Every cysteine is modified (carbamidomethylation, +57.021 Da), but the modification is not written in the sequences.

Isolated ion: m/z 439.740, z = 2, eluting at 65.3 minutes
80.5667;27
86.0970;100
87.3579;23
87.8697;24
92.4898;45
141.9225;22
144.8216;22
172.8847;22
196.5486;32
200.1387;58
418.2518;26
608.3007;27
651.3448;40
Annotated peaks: y5 at 608.3007, b2 +KA at 200.1387, b4 +AF at 418.2518
Proposed peptides:
1. KAAFQDAK (confidence 0.90)
Modified residues: none
Explained intensity: 24%
Bond coverage: 3 of 7
Protein match: DNA ligase (LIG3, A0A671V693)
Protein positions: 569-576
Order not shown by the fragments: K1-A2, Q5-K8

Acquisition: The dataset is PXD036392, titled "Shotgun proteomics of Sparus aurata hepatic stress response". Species sampled: Sparus aurata. Conditions of this sample: material: liver; trial: net handling; time: 45 days. Enzyme: trypsin. Acquisition was done on Q Exactive.